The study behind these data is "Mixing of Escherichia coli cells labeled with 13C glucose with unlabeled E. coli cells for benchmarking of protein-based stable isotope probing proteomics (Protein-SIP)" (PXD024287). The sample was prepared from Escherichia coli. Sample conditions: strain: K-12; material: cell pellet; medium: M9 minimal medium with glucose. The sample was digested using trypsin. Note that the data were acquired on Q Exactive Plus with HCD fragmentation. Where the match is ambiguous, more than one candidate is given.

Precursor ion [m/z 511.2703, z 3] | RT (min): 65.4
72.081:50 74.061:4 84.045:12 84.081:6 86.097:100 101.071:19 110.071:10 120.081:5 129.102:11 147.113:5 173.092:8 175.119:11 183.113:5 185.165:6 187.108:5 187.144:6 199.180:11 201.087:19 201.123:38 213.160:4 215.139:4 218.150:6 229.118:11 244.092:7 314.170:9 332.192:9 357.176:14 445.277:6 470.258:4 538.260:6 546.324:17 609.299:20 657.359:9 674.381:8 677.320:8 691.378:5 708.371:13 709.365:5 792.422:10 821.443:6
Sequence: IDQLSSDVQTLNAK (high, 99%)
Mods: none; Monoisotopic mass: 1530.7890 Da; Error: +0.1 ppm; Explained intensity: 68%; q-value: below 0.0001; Order not shown by the fragments: I1-D2, S5-V8
Peak identities:
| m/z | ion |
|---|---|
| 72.08 | imm. V |
| 74.06 | y1++ |
| 84.05 | imm. Q-NH3 |
| 84.08 | imm. K-NH3 |
| 86.10 | imm. L/I |
| 101.07 | imm. Q |
| 129.10 | y1-H2O+ |
| 147.11 | y1+ |
| 187.14 | internal TL-CO |
| 201.12 | a2+ |
| 215.14 | internal TL |
| 218.15 | y2+ |
| 229.12 | b2+ |
| 244.09 | internal DQ |
| 332.19 | y3+ |
| 357.18 | b3+ |
| 445.28 | y4+ |
| 470.26 | b4+ |
| 546.32 | y5+ |
| 657.36 | y6-NH3+ |
| 674.38 | y6+ |